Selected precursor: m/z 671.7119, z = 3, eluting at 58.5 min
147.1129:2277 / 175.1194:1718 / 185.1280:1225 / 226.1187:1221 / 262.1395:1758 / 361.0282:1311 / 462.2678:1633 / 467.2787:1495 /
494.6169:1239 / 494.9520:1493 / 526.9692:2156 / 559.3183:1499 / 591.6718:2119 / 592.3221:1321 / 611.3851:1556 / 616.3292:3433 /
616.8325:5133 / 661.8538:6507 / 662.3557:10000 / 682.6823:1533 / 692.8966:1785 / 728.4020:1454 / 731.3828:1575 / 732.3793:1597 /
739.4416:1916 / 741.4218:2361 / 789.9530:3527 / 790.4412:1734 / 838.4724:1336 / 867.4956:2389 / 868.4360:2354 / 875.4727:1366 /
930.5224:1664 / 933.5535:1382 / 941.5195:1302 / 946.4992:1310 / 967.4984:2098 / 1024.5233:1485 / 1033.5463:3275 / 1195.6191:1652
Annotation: y1 +K (147.1129), y6 (728.4020), y7 +F (875.4727), y8 +A (946.4992), y9 +S (1033.5463), b5 (611.3851), b6 +Q (739.4416), b7 +Q (867.4956)
Putative peptide: VRELLQQISAFDNVPRK
Assignment confidence: 0.99
Other possibilities: nothing close
Modifications: none
Elemental formula: C89H149N27O26
Mass error: -1.4 ppm
Measured neutral mass: 2012.114 Da

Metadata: The origin of the sample is Mus musculus. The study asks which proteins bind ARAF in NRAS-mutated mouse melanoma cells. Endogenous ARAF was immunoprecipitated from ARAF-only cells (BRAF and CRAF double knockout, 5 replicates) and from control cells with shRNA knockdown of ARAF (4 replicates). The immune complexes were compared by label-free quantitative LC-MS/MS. Cleaved with trypsin. The measurements used Q Exactive HF-X as the mass spectrometer and HCD for fragmentation.